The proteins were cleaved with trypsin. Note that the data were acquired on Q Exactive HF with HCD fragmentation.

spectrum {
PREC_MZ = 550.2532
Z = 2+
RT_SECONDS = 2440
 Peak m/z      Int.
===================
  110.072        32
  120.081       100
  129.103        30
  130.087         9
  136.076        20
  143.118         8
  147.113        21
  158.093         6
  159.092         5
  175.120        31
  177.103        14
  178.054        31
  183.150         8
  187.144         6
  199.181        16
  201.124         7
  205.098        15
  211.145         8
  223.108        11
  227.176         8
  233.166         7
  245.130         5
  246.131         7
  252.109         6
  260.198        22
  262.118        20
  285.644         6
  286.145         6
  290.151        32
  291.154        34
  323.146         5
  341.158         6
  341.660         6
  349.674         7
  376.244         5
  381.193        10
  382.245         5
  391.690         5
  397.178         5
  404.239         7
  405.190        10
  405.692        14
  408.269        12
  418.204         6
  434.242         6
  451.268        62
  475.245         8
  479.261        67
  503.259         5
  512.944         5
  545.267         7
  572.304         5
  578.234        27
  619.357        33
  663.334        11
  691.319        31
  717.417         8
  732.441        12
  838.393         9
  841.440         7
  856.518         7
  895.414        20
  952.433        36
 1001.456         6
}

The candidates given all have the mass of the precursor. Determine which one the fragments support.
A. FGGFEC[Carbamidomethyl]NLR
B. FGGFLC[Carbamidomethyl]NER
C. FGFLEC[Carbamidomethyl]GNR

Answer: B
How many b and y ions does each candidate match? 7 for A, 9 for B and 4 for C.

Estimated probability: 99%
Matched peaks:
120.08,imm F
158.09,y1-NH3
175.12,y1
177.10,a2
205.10,b2
262.12,b3
418.20,y3
578.23,y4
691.32,y5
838.39,y6
895.41,y7
952.43,y8